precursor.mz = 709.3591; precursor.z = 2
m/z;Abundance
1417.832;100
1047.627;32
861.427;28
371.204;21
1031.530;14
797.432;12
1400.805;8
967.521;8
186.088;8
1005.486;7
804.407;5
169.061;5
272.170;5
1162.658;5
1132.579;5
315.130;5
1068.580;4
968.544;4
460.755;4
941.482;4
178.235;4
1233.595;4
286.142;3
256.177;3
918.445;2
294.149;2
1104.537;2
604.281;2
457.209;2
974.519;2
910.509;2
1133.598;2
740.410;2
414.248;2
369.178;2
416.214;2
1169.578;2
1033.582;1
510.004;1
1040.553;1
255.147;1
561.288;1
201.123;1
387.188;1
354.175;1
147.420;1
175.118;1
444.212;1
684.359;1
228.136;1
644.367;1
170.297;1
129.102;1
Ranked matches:
#1 DGITGLGGSVM[+15.9949]AAPR (very strong, 99%)
Formula: C58H100N18O21S
Monoisotopic mass: 1416.7031 Da
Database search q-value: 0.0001
Precursor neutral mass: 1416.704 Da
Annotation:
- 175.118: y1 +R
- 272.170: y2 +P
- 414.248: y4 +AA
- 561.288: y5 +M[+15.9949]
- 804.407: y8 +GSV
- 861.427: y9 +G
- 974.519: y10 +L
- 1031.530: y11 +G
- 1132.579: y12 +T
- 286.142: b3 +DGI
- 387.188: b4 +T
- 444.212: b5 +G
- 255.147: y2-NH3
- 740.410: y8-CH4SO
- 797.432: y9-CH4SO
- 910.509: y10-CH4SO
- 1068.580: y12-CH4SO
- 369.178: b4-H2O
- 416.214: a5
- 228.136: GLG internal

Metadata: Organisms in this study: Spodoptera frugiperda and Trichoplusia ni. Sample details: strain: High Five; material: cells; extract: tryptic peptides, high pH reversed-phase prefractionated; method: MaxQuant Andromeda peak list, HCD FTMS. The proteins had been digested by trypsin. Fragment m/z values are singly charged equivalents where a charge could be assigned, and as recorded otherwise.